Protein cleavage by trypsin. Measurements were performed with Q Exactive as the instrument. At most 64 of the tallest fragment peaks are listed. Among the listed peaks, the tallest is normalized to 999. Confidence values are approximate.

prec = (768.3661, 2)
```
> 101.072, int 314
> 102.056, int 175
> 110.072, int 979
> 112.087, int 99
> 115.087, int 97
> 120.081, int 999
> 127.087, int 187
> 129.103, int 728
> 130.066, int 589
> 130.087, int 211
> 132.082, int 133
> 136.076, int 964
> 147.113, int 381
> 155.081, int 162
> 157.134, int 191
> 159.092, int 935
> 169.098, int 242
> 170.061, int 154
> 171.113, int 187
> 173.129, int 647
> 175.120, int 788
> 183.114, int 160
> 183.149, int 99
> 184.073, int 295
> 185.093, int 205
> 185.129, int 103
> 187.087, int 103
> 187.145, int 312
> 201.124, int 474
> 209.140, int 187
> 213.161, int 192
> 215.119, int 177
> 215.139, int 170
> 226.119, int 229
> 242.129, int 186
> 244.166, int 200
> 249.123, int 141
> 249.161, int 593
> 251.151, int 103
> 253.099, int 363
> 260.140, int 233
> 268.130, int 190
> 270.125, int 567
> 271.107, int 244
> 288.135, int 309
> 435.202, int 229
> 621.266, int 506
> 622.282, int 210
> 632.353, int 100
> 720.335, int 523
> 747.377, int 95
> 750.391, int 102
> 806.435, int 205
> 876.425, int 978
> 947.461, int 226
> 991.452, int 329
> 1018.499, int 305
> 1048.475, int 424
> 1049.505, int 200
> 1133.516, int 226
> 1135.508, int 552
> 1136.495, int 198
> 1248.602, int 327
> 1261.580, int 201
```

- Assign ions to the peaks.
  175.120 = y1 +R, 435.202 = y3 +ME, 621.266 = y5 +GE, 720.335 = y6 +V, 876.425 = y8 +GV, 991.452 = y9 +N(deam), 1048.475 = y10 +G, 1135.508 = y11 +S, 1248.602 = y12 +L, 288.135 = b2 +WT, 270.125 = b2-18, 260.140 = a2, 102.056 = immonium E, 112.087 = immonium R-17, 159.092 = immonium W

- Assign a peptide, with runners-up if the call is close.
  WTLSGN(deam)GVVGEMER (almost certain, 99%)

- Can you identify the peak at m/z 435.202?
  The peak at m/z 435.202 is the ion y3, which here means the last 3 residues (MER), charge 1+.

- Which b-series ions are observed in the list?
  b2.